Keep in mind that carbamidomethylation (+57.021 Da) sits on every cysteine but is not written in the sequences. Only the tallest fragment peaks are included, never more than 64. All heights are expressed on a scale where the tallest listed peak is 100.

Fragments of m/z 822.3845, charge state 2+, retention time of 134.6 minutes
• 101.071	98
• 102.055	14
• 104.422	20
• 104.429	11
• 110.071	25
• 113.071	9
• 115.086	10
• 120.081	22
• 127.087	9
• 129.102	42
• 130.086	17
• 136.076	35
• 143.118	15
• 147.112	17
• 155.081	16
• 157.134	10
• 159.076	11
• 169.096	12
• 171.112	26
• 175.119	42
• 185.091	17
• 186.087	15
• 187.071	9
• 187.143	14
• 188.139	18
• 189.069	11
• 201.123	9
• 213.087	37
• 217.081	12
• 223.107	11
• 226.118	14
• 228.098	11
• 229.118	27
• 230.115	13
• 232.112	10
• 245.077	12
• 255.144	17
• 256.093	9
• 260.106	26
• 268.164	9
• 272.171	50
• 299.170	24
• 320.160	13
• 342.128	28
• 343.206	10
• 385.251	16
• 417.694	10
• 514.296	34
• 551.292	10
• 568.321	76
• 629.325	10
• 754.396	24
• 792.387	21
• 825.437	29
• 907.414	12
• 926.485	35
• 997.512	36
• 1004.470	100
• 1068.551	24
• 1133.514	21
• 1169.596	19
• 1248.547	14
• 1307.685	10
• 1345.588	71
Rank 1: LGQPDEPDYDEIPR
Match probability: 99%
Runners-up: nothing close
Modified residues: none
Monoisotopic mass: 1642.7475 Da
Cleavages seen: 12 of 13
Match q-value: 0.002
Protein match: Argininosuccinate synthase (argG, Q7WKW7)
Taxon: Bordetella bronchiseptica
Observed mass: 1642.754 Da
Termini: one end was not made by the enzyme
Stretches of unproven order: L1-G2
Labelled peaks: y1 175.119 | y2 272.171 | y3 385.251 | y4 514.296 | y5 629.325 | y6 792.387 | y7 907.414 | y8 1004.470 | y9 1133.514 | y10 1248.547 | y11 1345.588 | b2 171.112 | b3 299.170 | y2-NH3 255.144 | a2 143.118 | int PDE 342.128 | imm. Q 101.071 | imm. E 102.055 | imm. Y 136.076

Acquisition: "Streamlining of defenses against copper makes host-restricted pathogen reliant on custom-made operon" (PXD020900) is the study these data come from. Organism(s): Bordetella bronchiseptica. The peptides come from proteins digested with trypsin. Instrument | Q Exactive.